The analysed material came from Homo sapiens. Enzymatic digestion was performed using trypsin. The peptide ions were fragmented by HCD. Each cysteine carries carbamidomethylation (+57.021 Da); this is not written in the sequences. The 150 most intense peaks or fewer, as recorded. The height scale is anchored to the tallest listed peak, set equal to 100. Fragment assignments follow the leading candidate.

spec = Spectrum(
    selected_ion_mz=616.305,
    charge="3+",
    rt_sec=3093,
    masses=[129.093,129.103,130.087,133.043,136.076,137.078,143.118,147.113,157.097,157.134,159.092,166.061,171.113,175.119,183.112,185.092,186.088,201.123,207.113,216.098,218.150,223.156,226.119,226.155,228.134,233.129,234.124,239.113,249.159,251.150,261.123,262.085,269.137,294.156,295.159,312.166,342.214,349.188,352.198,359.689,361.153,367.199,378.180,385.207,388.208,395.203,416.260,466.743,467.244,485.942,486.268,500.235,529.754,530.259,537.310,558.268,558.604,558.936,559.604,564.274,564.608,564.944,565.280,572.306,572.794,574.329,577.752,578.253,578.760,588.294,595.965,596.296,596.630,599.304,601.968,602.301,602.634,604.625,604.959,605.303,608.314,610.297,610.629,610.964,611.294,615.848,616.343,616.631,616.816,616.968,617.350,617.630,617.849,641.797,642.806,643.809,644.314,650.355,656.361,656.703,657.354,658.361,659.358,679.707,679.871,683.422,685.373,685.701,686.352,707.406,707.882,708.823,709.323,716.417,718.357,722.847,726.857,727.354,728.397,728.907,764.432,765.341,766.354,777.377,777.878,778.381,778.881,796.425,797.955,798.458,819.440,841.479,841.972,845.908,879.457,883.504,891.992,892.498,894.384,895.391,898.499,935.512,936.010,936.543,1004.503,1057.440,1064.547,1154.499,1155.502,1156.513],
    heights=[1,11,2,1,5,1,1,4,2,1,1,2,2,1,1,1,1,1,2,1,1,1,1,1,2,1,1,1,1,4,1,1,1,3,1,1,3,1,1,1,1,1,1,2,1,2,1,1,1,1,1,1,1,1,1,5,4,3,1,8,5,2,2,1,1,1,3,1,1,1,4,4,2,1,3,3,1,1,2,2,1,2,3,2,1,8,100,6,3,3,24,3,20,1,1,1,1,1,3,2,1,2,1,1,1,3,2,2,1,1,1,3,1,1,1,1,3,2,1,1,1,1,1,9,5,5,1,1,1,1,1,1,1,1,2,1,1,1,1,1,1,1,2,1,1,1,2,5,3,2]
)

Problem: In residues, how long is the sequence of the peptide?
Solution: 15 residues.

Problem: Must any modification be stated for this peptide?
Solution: Yes. The peptide carries the following: carbamylation on the N-terminus.

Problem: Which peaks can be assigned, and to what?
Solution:
129.103 a1
130.087 y1-17
133.043 C(cam) immonium
136.076 Y immonium
137.078 Y immonium iso1
147.113 y1
157.097 b1
201.123 y2-17
218.150 y2
294.156 b2
295.159 b2 iso1
361.153 y3-17
378.180 y3
395.203 b3
564.274 y14^3
564.608 y14^3 iso1
564.944 y14^3 iso2
565.280 y14^3 iso3
577.752 y9^2
578.253 y9^2 iso1
578.760 y9^2 iso2
605.303 y5
610.297 parent-18^3
610.629 parent-17^3
610.964 parent-17^3 iso1
611.294 parent-17^3 iso2
641.797 y10^2
726.857 y12^2
727.354 y12^2 iso1
765.341 y6
777.377 y13^2
777.878 y13^2 iso1
778.381 y13^2 iso2
778.881 y13^2 iso3
845.908 y14^2
894.384 y7
895.391 y7 iso1
935.512 b8-18
1057.440 y8
1064.547 b9-18
1154.499 y9
1155.502 y9 iso1
1156.513 y9 iso2

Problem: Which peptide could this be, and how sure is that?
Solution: [Carbamyl]-IHTGIKPYECNICAK 0.99